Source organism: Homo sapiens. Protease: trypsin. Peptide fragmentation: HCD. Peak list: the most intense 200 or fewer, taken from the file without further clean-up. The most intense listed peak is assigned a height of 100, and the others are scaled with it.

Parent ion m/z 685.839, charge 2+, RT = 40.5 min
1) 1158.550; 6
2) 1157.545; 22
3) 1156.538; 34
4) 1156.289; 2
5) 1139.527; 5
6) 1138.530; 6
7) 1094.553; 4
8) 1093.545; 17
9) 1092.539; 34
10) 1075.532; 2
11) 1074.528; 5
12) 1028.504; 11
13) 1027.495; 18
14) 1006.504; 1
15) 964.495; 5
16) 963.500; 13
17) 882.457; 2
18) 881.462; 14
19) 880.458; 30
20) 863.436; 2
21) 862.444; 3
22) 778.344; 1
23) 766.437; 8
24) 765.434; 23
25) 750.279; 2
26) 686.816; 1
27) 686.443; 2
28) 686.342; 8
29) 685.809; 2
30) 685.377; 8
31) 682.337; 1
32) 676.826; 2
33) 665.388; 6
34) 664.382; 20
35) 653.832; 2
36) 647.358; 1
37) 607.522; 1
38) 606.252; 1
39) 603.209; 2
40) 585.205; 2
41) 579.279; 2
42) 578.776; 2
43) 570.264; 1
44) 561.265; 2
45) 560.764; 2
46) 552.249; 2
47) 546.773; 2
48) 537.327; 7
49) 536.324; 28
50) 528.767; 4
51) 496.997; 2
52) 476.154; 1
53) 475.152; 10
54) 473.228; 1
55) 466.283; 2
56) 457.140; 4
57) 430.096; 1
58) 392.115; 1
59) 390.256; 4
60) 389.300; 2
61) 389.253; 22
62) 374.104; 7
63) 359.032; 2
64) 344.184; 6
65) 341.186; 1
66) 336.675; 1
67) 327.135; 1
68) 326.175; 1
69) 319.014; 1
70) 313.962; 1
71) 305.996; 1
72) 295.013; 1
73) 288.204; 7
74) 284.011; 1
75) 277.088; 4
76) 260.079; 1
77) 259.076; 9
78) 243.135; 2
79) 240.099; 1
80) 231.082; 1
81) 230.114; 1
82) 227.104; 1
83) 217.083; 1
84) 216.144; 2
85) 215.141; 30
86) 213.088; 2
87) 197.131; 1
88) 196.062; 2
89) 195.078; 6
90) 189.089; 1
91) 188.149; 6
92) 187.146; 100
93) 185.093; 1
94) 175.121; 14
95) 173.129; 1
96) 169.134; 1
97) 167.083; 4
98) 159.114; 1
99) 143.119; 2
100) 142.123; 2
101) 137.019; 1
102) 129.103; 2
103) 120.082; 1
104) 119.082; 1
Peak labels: 175.121 -> y1 +R, 288.204 -> y2 +I, 389.253 -> y3 +T, 536.324 -> y4 +F, 664.382 -> y5 +Q, 765.434 -> y6 +T, 880.458 -> y7 +D, 1027.495 -> y8 +M(+15.99), 1156.538 -> y9 +E, 578.776 -> y9^2+, 215.141 -> b2 +TI, 344.184 -> b3 +E, 606.252 -> b5 +M(+15.99)D, 647.358 -> y5-NH3, 862.444 -> y7-H2O, 863.436 -> y7-NH3, 963.500 -> y8-CH4SO, 1092.539 -> y9-CH4SO, 1138.530 -> y9-H2O, 546.773 -> y9-CH4SO^2+, 570.264 -> y9-NH3^2+, 197.131 -> b2-H2O, 326.175 -> b3-H2O, 187.146 -> a2, 189.089 -> internal-DT-CO, 217.083 -> internal-DT, 230.114 -> internal-TQ, 243.135 -> internal-IE, 259.076 -> internal-EM(+15.99)-H2O, 277.088 -> internal-EM(+15.99), 374.104 -> internal-EM(+15.99)D-H2O, 392.115 -> internal-EM(+15.99)D, 120.082 -> imm(F), 188.149 -> a2 isotope, 216.144 -> b2 isotope, 260.079 -> internal-EM(+15.99)-H2O isotope, 390.256 -> y3 isotope, 537.327 -> y4 isotope, 579.279 -> y9^2+ isotope, 665.388 -> y5 isotope, 766.437 -> y6 isotope, 881.462 -> y7 isotope, 964.495 -> y8-CH4SO isotope, 1028.504 -> y8 isotope, 1093.545 -> y9-CH4SO isotope, 1094.553 -> y9-CH4SO 2nd isotope, 1139.527 -> y9-H2O isotope, 1157.545 -> y9 isotope, 1158.550 -> y9 2nd isotope
Sequence: TIEM(+15.99)DTQFTIR (prob. 99%)
Modified residues: oxidation on M4 | Bonds covered: 9 of 10 | From protein: IQ motif and ubiquitin-like domain-containing protein (IQUB, Q8NA54) | Position in protein: 484-494 | Taxon: Homo sapiens | Measured neutral mass: 1369.663 Da